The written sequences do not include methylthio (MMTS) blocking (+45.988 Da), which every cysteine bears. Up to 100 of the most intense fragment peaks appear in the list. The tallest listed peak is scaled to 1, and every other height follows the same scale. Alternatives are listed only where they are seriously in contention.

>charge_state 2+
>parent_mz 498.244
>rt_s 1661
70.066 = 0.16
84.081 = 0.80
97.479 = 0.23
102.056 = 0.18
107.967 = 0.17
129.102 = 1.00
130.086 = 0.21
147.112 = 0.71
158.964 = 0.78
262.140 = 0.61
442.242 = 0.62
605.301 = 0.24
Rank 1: RAVDYEDK (99%)
Formula: C42H66N12O16
Matched intensity: 76%
Bonds covered: 4 of 7
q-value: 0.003
Protein: Vacuolar transporter chaperone complex subunit 4 (VTC4, P47075)
Protein's organism: Saccharomyces cerevisiae
Observed mass: 994.473 Da
Order not shown by the fragments: R1-D4
Peak assignments:
* 84.081 = Imm-K-NH3
* 102.056 = Imm-E
* 129.102 = y1-H2O+
* 130.086 = y1-NH3+
* 147.112 = y1+
* 262.140 = y2+
* 442.242 = b4+
* 605.301 = b5+

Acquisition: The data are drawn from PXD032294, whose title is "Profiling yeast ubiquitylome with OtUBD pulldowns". Species sampled: Saccharomyces cerevisiae. Proteolysis was carried out with trypsin. These spectra were measured on Q Exactive.